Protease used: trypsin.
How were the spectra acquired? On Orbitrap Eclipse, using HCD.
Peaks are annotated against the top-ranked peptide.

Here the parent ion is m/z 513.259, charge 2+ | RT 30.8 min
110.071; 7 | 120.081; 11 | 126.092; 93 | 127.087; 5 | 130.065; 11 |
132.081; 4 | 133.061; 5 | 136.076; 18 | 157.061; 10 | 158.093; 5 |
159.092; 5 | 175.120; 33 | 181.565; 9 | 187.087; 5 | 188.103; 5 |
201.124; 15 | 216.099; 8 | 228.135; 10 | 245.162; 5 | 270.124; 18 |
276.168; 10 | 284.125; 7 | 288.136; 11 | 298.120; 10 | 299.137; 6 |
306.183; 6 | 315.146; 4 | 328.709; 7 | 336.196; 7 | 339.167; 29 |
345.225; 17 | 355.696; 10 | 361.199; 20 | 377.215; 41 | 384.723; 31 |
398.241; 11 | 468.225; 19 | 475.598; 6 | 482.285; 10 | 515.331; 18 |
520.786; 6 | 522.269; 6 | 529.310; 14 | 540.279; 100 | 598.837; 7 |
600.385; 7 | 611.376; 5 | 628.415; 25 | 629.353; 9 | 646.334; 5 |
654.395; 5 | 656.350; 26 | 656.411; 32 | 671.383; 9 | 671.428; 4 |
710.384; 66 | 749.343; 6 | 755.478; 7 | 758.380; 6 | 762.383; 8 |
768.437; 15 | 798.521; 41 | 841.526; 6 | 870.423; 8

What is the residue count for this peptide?
A total of 7 residues.

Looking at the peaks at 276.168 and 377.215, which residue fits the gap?
For a gap of 101.047, the match is threonine (T), with residue mass 101.048.

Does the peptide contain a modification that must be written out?
Yes, the peptide has acetylation on K3.

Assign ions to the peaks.
175.12: y1 +R, 276.17: y2 +T, 377.22: y3 +T, 540.28: y4 +Y, 710.38: y5 +K(ac), 355.70: y5(2+), 158.09: y1-NH3, 522.27: y4-H2O, 298.12: b2-H2O, 468.23: b3-H2O, 288.14: a2, 126.09: Imm-K(ac)-NH3, 136.08: Imm-Y, 159.09: Imm-W

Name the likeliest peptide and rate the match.
EWK(ac)YTTR
Estimated confidence: very high

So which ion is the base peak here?
The peak at m/z 540.279 is y4: the last 4 residues (YTTR), charge 1+.

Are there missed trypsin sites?
Zero.